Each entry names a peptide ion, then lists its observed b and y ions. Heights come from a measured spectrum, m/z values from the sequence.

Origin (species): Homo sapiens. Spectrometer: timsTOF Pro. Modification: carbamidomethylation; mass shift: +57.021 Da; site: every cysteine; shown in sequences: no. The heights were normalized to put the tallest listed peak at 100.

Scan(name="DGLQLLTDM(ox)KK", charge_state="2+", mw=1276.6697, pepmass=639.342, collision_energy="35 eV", peak_list={275.208: (90, "y2"), 286.140: (66, "b3"), 414.198: (81, "b4"), 422.243: (67, "y3"), 527.282: (72, "b5"), 537.270: (97, "y4"), 638.318: (100, "y5"), 640.366: (56, "b6"), 751.402: (96, "y6"), 864.486: (59, "y7"), 1003.477: (26, "b9")})

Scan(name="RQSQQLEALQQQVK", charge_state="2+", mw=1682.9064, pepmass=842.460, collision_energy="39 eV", peak_list={246.181: (60, "y2"), 285.167: (39, "b2"), 372.199: (35, "b3"), 374.240: (38, "y3"), 500.258: (39, "b4"), 502.298: (52, "y4"), 628.316: (19, "b5"), 630.357: (58, "y5"), 741.400: (40, "b6"), 743.441: (41, "y6"), 814.478: (33, "y7"), 870.443: (40, "b7"), 941.480: (45, "b8"), 943.521: (10, "y8"), 1054.564: (21, "b9"), 1182.623: (100, "b10"), 1310.681: (48, "b11"), 1438.740: (29, "b12")})

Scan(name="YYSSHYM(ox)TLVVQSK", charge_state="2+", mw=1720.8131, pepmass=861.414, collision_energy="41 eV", peak_list={234.145: (45, "y2"), 327.134: (71, "b2"), 362.203: (61, "y3"), 414.166: (37, "b3"), 461.272: (63, "y4"), 560.340: (100, "y5"), 638.257: (60, "b5"), 673.424: (55, "y6"), 774.472: (48, "y7"), 801.320: (48, "b6"), 921.507: (39, "y8"), 948.356: (86, "b7"), 1049.403: (25, "b8"), 1084.571: (37, "y9"), 1162.487: (30, "b9"), 1261.556: (18, "b10"), 1308.662: (42, "y11"), 1360.624: (29, "b11"), 1575.715: (11, "b13")})

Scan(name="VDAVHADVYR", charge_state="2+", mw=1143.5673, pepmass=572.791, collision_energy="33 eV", peak_list={215.103: (22, "b2"), 286.140: (44, "b3"), 338.182: (3, "y2"), 385.208: (14, "b4"), 437.251: (27, "y3"), 522.267: (14, "b5"), 552.278: (19, "y4"), 623.315: (89, "y5"), 708.331: (7, "b7"), 760.374: (100, "y6"), 807.400: (7, "b8"), 859.442: (9, "y7"), 930.479: (11, "y8"), 1045.506: (14, "y9")})

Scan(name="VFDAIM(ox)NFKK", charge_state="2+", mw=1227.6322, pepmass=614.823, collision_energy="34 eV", peak_list={247.144: (13, "b2"), 275.208: (27, "y2"), 362.171: (65, "b3"), 422.276: (26, "y3"), 433.208: (37, "b4"), 536.319: (50, "y4"), 546.292: (20, "b5"), 683.354: (66, "y5"), 693.328: (6, "b6"), 796.439: (42, "y6"), 807.371: (9, "b7"), 867.476: (47, "y7"), 954.439: (7, "b8"), 982.503: (100, "y8"), 1129.571: (17, "y9")})

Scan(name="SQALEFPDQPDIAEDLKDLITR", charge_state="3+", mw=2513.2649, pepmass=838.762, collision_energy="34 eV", peak_list={216.098: (29, "b2"), 287.135: (61, "b3"), 389.251: (23, "y3"), 400.219: (44, "b4"), 487.287: (24, "y8++"), 502.335: (35, "y4"), 529.262: (62, "b5"), 587.327: (14, "y10++"), 617.362: (11, "y5"), 676.330: (50, "b6"), 745.457: (7, "y6"), 749.909: (36, "y13++"), 813.938: (33, "y14++"), 858.541: (13, "y7"), 871.452: (52, "y15++"), 919.978: (100, "y16++"), 973.568: (5, "y8"), 993.513: (53, "y17++"), 1016.468: (28, "b9"), 1058.034: (28, "y18++"), 1114.576: (26, "y19++"), 1150.094: (26, "y20++"), 1286.731: (21, "y11"), 1498.811: (21, "y13")})

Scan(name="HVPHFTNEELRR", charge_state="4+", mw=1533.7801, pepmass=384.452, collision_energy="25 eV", peak_list={222.656: (49, "y3++"), 237.135: (69, "b2"), 287.177: (100, "y4++"), 331.220: (18, "y2"), 334.187: (44, "b3"), 351.698: (45, "y5++"), 408.720: (34, "y6++"), 459.244: (48, "y7++"), 471.246: (38, "b4"), 532.778: (30, "y8++"), 573.347: (17, "y4"), 601.307: (55, "y9++"), 618.315: (7, "b5"), 649.834: (35, "y10++"), 699.368: (39, "y11++"), 816.432: (16, "y6"), 833.405: (36, "b7"), 917.480: (16, "y7"), 1064.548: (32, "y8")})